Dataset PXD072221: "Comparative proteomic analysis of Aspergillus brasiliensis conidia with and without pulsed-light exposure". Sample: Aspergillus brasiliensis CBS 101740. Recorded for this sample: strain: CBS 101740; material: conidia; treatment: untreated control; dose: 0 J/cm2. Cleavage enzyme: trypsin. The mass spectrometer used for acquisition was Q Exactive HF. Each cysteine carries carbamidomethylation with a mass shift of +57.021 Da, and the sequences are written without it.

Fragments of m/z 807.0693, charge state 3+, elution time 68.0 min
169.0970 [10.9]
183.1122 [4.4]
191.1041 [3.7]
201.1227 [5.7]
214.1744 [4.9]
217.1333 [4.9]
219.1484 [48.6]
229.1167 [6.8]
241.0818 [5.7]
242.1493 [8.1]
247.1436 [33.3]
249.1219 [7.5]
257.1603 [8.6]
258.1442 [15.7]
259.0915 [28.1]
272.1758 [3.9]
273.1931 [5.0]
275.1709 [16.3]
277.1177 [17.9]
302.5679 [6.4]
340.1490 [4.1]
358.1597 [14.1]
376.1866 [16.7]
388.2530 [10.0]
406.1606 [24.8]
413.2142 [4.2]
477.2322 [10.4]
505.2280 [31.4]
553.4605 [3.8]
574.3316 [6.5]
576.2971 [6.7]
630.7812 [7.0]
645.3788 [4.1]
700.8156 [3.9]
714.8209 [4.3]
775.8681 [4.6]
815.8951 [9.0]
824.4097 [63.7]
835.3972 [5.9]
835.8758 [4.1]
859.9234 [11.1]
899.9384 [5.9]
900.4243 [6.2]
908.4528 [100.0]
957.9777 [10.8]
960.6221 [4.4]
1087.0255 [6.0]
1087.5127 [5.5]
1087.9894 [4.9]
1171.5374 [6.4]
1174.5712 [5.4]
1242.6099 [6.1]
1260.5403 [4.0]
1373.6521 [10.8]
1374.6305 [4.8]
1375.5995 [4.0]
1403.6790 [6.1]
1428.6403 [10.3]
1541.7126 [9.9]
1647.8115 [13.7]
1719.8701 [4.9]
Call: VFEEVPAPFTQEERDAWLQK - confident, 99%
Modified residues: none; Formula: C111H163N27O34; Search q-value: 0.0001; Protein: MGS-like domain-containing protein (ASPBRDRAFT_44222, A0A1L9UI06); Protein's organism: Aspergillus brasiliensis; Measured neutral mass: 2418.186 Da
Peak identities: y2 at 275.1709; y3 at 388.2530; y4 at 574.3316; y5 at 645.3788; y9 at 1174.5712; y11 at 1403.6790; y12^2 at 775.8681; y13 at 1647.8115; y13^2 at 824.4097; y14^2 at 859.9234; y15^2 at 908.4528; y16^2 at 957.9777; y18^2 at 1087.0255; b2 at 247.1436; b3 at 376.1866; b4 at 505.2280; b12 at 1374.6305; y2-H2O at 257.1603; y2-NH3 at 258.1442; y13-NH3^2 at 815.8951; y15-NH3^2 at 899.9384; a2 at 219.1484; a4 at 477.2322; internal PA at 169.0970; internal EV-CO at 201.1227; internal EV at 229.1167; internal EE-H2O at 241.0818; internal LQ at 242.1493; internal FT at 249.1219; internal EE at 259.0915; internal FE at 277.1177; internal EEV-H2O at 340.1490; internal EEV at 358.1597; internal FEE at 406.1606; internal PAPF at 413.2142